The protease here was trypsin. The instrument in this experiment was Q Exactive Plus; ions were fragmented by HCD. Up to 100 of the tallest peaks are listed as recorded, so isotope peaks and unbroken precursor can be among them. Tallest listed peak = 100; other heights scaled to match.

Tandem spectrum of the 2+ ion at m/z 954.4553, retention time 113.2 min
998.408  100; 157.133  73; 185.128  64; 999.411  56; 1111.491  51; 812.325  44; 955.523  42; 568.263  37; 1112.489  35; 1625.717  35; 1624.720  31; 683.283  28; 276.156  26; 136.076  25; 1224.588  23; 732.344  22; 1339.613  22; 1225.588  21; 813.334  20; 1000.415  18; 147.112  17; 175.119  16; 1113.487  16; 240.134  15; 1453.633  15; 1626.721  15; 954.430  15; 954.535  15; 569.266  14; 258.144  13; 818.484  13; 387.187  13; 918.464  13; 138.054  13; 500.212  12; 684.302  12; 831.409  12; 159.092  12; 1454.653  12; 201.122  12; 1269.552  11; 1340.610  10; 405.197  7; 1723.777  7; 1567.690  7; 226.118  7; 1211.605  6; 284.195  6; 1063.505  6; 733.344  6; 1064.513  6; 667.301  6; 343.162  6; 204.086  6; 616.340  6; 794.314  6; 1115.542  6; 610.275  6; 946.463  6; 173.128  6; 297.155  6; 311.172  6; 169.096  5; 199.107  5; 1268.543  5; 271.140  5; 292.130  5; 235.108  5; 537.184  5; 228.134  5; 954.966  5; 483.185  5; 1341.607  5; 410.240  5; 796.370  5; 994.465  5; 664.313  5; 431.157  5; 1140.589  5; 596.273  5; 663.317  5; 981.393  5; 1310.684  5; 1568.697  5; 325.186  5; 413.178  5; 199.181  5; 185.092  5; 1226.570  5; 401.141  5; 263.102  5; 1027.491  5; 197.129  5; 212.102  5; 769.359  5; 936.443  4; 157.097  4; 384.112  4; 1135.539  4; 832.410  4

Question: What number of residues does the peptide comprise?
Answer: 16 amino acid residues.

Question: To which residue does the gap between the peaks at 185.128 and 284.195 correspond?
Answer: The separation is 99.067, consistent with valine (V) at residue mass 99.068.

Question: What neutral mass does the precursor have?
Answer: 1906.896 Da. Working: subtract the proton mass 1.00728 from the m/z, then multiply by 2.

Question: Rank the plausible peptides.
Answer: AIVGNNDLLWEDYEEK - near certain

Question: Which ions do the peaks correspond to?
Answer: 136.076 immonium Y | 147.112 y1 | 157.097 internal-VG | 157.133 a2 | 159.092 immonium W | 185.128 b2 | 258.144 y2-H2O | 271.140 internal-VGN | 276.156 y2 | 284.195 b3 | 343.162 internal-NDL | 387.187 y3-H2O | 401.141 internal-GNND | 405.197 y3 | 431.157 internal-WED | 537.184 internal-EDYE | 568.263 y4 | 569.266 y4 isotope | 667.301 b7-NH3 | 683.283 y5 | 794.314 y6-H2O | 812.325 y6 | 813.334 y6 isotope | 981.393 y7-NH3 | 998.408 y7 | 999.411 y7 isotope | 1000.415 y7 2nd isotope | 1111.491 y8 | 1112.489 y8 isotope | 1113.487 y8 2nd isotope | 1224.588 y9 | 1225.588 y9 isotope | 1339.613 y10 | 1340.610 y10 isotope | 1341.607 y10 2nd isotope | 1453.633 y11 | 1567.690 y12 | 1568.697 y12 isotope | 1624.720 y13 | 1625.717 y13 isotope | 1626.721 y13 2nd isotope | 1723.777 y14

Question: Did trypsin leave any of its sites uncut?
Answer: Zero.

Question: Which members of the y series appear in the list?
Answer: y1, y2, y3, y4, y5, y6, y7, y8, y9, y10, y11, y12, y13 and y14.

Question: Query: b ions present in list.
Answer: b2 and b3.

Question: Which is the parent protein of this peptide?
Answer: Bridging integrator 2 (Bin2, D3Z6Q9), residues 101 to 116.